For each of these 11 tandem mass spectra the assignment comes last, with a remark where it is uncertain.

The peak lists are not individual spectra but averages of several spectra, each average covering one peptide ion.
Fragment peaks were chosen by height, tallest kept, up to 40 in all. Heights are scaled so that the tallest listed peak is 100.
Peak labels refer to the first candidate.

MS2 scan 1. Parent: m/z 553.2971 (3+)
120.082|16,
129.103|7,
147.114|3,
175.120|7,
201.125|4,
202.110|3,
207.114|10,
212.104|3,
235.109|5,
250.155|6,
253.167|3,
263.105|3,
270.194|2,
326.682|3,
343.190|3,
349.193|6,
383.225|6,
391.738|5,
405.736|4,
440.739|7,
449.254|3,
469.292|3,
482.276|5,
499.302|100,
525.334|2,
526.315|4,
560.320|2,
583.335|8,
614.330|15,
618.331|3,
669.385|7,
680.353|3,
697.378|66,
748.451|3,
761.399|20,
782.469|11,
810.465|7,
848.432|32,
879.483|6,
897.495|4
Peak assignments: immonium F at 120.082; y1 at 175.120; int IS at 201.125; int SF-CO at 207.114; int PN at 212.104; int SF at 235.109; y4++ at 250.155; b2-NH3 at 253.167; int FD at 263.105; b2 at 270.194; b7++ at 349.193; b8++ at 405.736; b9-NH3++ at 440.739; b9++ at 449.254; b4 at 469.292; y4-NH3 at 482.276; y4 at 499.302; b5 at 526.315; b6 at 583.335; y5 at 614.330; a7 at 669.385; b7-NH3 at 680.353; b7 at 697.378; y6 at 761.399; a8 at 782.469; b8 at 810.465; y7 at 848.432; b9-H2O at 879.483; b9 at 897.495
Proposed peptide: IRQAGGNISFDPNIR, probability 0.99
Monoisotopic mass: 1656.8696 Da

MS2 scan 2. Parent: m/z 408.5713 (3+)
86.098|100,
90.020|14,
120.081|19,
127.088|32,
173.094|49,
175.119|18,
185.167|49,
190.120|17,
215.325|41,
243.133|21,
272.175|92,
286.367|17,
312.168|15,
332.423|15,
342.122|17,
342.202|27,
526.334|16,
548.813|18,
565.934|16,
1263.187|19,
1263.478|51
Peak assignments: immonium L/I at 86.098; y1 at 175.119; b2 at 243.133; y2 at 272.175; b3 at 342.202
Proposed peptide: IEVATPLLDPR, probability 0.90
Monoisotopic mass: 1222.6921 Da

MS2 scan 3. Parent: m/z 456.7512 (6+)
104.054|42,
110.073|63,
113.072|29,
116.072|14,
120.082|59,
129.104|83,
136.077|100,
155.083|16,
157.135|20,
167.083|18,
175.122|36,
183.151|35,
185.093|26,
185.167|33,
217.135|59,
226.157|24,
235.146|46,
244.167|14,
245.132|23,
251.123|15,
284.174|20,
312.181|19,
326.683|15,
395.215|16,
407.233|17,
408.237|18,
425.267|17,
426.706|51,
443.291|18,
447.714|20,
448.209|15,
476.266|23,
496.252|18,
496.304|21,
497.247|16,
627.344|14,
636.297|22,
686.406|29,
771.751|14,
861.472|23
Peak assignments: immonium M at 104.054; immonium H at 110.073; y1 at 175.122; a2 at 185.167; y2 at 312.181; b4-NH3 at 407.233; y3-NH3 at 408.237; y3 at 425.267; y4 at 496.304; y5 at 627.344
Proposed peptide: IVNPMSHLVRPDRPISPQAMAIHR, probability 0.60

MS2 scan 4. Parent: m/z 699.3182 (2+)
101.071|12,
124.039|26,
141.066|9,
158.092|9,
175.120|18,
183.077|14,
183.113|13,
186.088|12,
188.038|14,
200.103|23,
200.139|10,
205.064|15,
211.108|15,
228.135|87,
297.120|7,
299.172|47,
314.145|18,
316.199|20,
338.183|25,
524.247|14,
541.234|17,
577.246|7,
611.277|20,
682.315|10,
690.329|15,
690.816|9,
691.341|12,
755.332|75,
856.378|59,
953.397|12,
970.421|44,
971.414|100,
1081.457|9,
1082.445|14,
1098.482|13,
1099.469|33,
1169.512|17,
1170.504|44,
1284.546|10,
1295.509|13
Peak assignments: immonium Q at 101.071; y1-NH3 at 158.092; y1 at 175.120; int NA at 186.088; int AQ at 200.103; a2 at 200.139; b2-NH3 at 211.108; b2 at 228.135; b3 at 299.172; int NAQ at 314.145; y2 at 338.183; y4 at 524.247; y10-H2O++ at 541.234; y11-NH3++ at 577.246; y5 at 611.277; b7-H2O at 682.315; y7 at 755.332; y8 at 856.378; y9-H2O at 953.397; y9 at 971.414; y10-H2O at 1081.457; y10-NH3 at 1082.445; y10 at 1099.469; y11 at 1170.504; y12 at 1284.546
Proposed peptide: INAQN[Deamidated]TGSSGEYR, probability 0.99
Monoisotopic mass: 1396.6219 Da

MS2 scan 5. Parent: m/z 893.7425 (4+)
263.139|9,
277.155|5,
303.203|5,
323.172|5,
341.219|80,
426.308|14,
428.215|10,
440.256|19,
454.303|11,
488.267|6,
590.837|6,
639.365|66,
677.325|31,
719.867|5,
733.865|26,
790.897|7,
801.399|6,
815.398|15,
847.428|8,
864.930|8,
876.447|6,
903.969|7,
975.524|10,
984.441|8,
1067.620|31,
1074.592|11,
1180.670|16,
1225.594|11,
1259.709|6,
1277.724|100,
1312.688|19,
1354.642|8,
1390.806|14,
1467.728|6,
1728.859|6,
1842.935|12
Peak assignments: int YV at 263.139; int LY at 277.155; y3 at 303.203; int PPQ at 323.172; b3 at 341.219; a4 at 426.308; b4 at 454.303; y11++ at 590.837; y12++ at 639.365; b18++ at 903.969; y11 at 1180.670; y12-H2O at 1259.709; y12 at 1277.724; y13 at 1390.806
Proposed peptide: IINIPSAEAARGEDGLAQLYVLPPQSTLTIHVGK, probability 0.60

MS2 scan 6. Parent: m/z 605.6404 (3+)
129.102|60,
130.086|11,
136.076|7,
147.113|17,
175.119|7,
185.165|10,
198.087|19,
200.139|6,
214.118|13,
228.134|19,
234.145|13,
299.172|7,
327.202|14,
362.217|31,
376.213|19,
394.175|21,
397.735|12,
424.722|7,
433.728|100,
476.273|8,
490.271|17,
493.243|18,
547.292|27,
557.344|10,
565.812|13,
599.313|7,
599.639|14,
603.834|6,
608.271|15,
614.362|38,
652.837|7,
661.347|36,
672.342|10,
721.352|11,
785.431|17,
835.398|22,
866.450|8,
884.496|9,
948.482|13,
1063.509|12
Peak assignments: y1-H2O at 129.102; y1-NH3 at 130.086; y1 at 147.113; y2 at 234.145; b6-NH3++ at 299.172; b7++ at 376.213; y3 at 394.175; b8-H2O++ at 424.722; b8++ at 433.728; b9++ at 490.271; y4 at 493.243; b5 at 557.344; parent-H2O+++ at 599.639; y5 at 608.271; b6 at 614.362; b12-H2O++ at 652.837; y6 at 721.352; b8 at 866.450
Proposed peptide: IRSTVGHDLN[Deamidated]LDVC[Carbamidomethyl]SK, probability 0.99
Monoisotopic mass: 1813.8992 Da

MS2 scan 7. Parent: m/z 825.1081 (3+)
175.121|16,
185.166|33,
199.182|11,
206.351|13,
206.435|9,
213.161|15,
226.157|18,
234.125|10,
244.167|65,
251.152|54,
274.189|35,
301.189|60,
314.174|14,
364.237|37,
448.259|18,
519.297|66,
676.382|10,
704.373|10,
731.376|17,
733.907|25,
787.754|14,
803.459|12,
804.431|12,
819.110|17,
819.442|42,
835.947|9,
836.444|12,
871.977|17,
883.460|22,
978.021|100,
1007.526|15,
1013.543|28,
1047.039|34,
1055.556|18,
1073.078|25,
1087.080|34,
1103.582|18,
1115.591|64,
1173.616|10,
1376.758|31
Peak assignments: y2-H2O at 226.157; y2 at 244.167; b2 at 251.152; y3 at 301.189; b3 at 364.237; y4 at 448.259; y5 at 519.297; y7 at 731.376; b13++ at 733.907; b7 at 803.459; parent-H2O+++ at 819.110; parent-NH3+++ at 819.442; y15++ at 835.947; y15++ M+1 at 836.444; b15++ at 871.977; b17++ at 978.021; y9 at 1007.526; b18++ at 1013.543; y19-NH3++ at 1047.039; y19++ at 1055.556; b19++ at 1087.080; y20-NH3++ at 1103.582; b20++ at 1115.591
Proposed peptide: IHLPGREAHALRDYLPDAFGPK, probability 0.90
Monoisotopic mass: 2472.3026 Da

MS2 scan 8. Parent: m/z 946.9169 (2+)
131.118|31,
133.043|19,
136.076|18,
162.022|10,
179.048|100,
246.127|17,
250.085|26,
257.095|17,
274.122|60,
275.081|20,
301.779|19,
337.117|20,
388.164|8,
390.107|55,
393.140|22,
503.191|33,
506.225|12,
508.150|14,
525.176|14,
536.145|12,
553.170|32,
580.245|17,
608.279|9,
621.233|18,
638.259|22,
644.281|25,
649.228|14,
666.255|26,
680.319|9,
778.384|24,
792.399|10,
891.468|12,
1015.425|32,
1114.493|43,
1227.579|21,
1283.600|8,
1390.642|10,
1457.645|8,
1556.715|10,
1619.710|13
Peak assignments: immonium C(cam) at 133.043; immonium Y at 136.076; y1 at 179.048; a2 at 246.127; y2 at 250.085; b2 at 274.122; int C[Carbamidomethyl]N at 275.081; y3 at 337.117; b3 at 388.164; int C[Carbamidomethyl]ND at 390.107; int NDY at 393.140; b4 at 503.191; int NDYI at 506.225; int C[Carbamidomethyl]NDY at 553.170; a5 at 638.259; y6 at 644.281; b5-NH3 at 649.228; b5 at 666.255; y9 at 1015.425; y10 at 1114.493; y11 at 1227.579; y12 at 1390.642; b12 at 1457.645; b13 at 1556.715; y14 at 1619.710
Proposed peptide: IC[Carbamidomethyl]NDYIVNEQHAVSAC[Carbamidomethyl], probability 0.99
Monoisotopic mass: 1891.8193 Da

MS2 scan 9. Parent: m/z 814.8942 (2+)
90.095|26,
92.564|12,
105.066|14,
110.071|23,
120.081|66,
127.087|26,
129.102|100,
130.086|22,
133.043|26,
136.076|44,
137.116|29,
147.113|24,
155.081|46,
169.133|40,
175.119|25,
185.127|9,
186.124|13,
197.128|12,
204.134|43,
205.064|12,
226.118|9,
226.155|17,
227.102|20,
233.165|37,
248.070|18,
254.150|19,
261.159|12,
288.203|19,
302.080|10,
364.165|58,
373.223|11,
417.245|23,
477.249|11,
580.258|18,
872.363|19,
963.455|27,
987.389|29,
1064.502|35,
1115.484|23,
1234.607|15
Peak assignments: immonium F at 120.081; y1-H2O at 129.102; y1-NH3 at 130.086; immonium C(cam) at 133.043; immonium Y at 136.076; y1 at 147.113; y2-H2O at 186.124; y2 at 204.134; a2 at 233.165; int GPV at 254.150; b2 at 261.159; y3 at 364.165; y4 at 477.249; y5 at 580.258; y7 at 872.363; y8 at 987.389; y9 at 1115.484
Proposed peptide: IFGPVKDYECLC[Carbamidomethyl]GK, probability 0.99
Monoisotopic mass: 1627.7738 Da

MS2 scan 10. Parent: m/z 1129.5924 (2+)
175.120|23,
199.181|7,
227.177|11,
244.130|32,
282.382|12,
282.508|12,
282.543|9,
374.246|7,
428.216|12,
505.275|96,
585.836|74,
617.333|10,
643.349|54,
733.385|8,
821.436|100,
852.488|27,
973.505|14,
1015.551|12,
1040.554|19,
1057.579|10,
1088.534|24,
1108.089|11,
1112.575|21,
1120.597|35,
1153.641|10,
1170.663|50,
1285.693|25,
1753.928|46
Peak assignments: y1 at 175.120; a2 at 199.181; b2 at 227.177; int TAA at 244.130; b3 at 374.246; y5 at 505.275; y11++ at 585.836; b6 at 617.333; y12++ at 643.349; y7 at 733.385; y15++ at 821.436; b9 at 973.505; y10-NH3 at 1040.554; y10 at 1057.579; b10 at 1088.534; parent-H2O++ at 1120.597; y11-NH3 at 1153.641; y11 at 1170.663; y12 at 1285.693; b16 at 1753.928
Proposed peptide: ILFAGDLQDDLPARLDTAASR, probability 0.90
Monoisotopic mass: 2257.1703 Da

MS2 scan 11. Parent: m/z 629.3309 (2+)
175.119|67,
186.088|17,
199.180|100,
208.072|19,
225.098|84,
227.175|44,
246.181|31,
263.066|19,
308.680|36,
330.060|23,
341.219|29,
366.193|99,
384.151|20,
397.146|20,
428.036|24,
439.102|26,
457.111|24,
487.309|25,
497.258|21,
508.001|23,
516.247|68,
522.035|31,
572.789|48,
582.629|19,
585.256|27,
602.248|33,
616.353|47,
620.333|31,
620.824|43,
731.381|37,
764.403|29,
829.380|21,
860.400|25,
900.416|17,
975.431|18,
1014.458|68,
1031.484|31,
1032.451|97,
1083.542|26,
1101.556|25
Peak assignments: y1 at 175.119; int NA at 186.088; a2 at 199.180; b2 at 227.175; y5++ at 308.680; b3 at 341.219; y6++ at 366.193; y4 at 487.309; y9++ at 516.247; y10++ at 572.789; y5 at 616.353; y6 at 731.381; y7-NH3 at 829.380; y8-NH3 at 900.416; y9-NH3 at 1014.458; y9 at 1031.484; b10 at 1083.542
Proposed peptide: IINADDEVGRR, probability 0.99
Monoisotopic mass: 1256.6473 Da

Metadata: The sample comes from Escherichia coli. The method of fragmentation was HCD.